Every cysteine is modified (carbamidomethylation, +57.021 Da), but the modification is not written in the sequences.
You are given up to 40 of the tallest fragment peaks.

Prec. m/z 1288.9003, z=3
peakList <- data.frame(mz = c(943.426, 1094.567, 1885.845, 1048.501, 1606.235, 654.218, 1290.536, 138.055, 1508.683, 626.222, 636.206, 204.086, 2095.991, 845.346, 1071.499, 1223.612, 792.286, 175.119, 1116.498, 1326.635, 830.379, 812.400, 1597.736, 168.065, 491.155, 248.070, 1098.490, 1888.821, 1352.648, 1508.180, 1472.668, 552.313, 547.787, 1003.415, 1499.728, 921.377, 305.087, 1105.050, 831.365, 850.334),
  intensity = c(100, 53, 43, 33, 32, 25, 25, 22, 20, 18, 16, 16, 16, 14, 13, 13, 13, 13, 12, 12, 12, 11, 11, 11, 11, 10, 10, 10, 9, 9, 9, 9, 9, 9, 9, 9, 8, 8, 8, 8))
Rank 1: ADSCGYPVASTCNDGTLPIPECFEEPGKMEYTLR
Estimated confidence: 90%
PTMs: only the fixed ones; Calculated monoisotopic mass: 3863.6787 Da; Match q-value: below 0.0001; Protein's organism: Dicentrarchus labrax; Neutral mass: 3863.679 Da; Residues whose order the peaks leave open: A1-G5, P7-V8, S10-L17, P18-I19, P20-E21, P26-K28, M29-E30, Y31-L33
Fragment matches: 175.119 = y1, 248.070 = SC internal, 491.155 = b5, 547.787 = y9++, 552.313 = y4, 626.222 = a6, 636.206 = b6-H2O, 654.218 = b6, 792.286 = PECFEE internal, 812.400 = y6, 830.379 = y13++, 850.334 = b8, 921.377 = b9, 943.426 = y15++, 1048.501 = y17++, 1094.567 = y9, 1223.612 = y10, 1352.648 = y11, 1472.668 = y25++, 1499.728 = y12, 1508.180 = y26++, 1508.683 = y26++ isotope, 1597.736 = y28-NH3++, 1606.235 = y28++, 1885.845 = y15, 1888.821 = y33-NH3++, 2095.991 = y17

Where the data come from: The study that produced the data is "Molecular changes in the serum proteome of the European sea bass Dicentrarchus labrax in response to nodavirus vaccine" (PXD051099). Organism(s): Dicentrarchus labrax. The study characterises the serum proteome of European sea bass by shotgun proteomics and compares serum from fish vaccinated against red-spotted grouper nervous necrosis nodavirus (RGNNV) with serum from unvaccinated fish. Recorded for this sample: material: blood serum. enzyme=trypsin. Data acquired on Orbitrap Exploris 480.